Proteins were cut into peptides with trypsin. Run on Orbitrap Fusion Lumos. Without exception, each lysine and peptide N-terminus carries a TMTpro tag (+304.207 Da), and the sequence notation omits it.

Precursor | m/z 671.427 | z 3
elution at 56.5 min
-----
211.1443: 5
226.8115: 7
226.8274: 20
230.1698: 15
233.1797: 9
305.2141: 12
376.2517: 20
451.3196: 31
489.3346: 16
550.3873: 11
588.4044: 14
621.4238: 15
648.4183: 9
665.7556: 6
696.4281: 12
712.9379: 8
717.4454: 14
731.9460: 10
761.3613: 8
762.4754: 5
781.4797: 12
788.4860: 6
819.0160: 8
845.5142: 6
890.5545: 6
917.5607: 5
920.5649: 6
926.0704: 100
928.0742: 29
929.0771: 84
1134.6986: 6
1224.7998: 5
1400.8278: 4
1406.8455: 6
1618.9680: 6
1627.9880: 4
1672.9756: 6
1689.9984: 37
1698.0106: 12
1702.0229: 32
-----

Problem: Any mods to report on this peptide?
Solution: None.

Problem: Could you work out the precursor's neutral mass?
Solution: Mass (neutral) 2011.259 Da, computed as (m/z − 1.00728) × 3.

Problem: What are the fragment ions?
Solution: 451.3196 = y1, 550.3873 = y2, 621.4238 = y3, 1224.7998 = y6, 648.4183 = y7(2+), 712.9379 = y8(2+), 762.4754 = y9(2+), 819.0160 = y10(2+), 376.2517 = b1, 489.3346 = b2, 588.4044 = b3, 717.4454 = b4, 788.4860 = b5, 696.4281 = b8(2+), 731.9460 = b9(2+), 781.4797 = b10(2+), 665.7556 = parent-NH3(3+), 305.2141 = tag ion

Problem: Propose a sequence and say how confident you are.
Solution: ALVEAGNKAVK
Est. probability: 0.99

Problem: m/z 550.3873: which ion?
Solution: At m/z 550.3873 the ion is y2, which denotes the last 2 residues (VK), charge 1+.

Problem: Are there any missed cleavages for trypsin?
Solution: 1, namely after K8.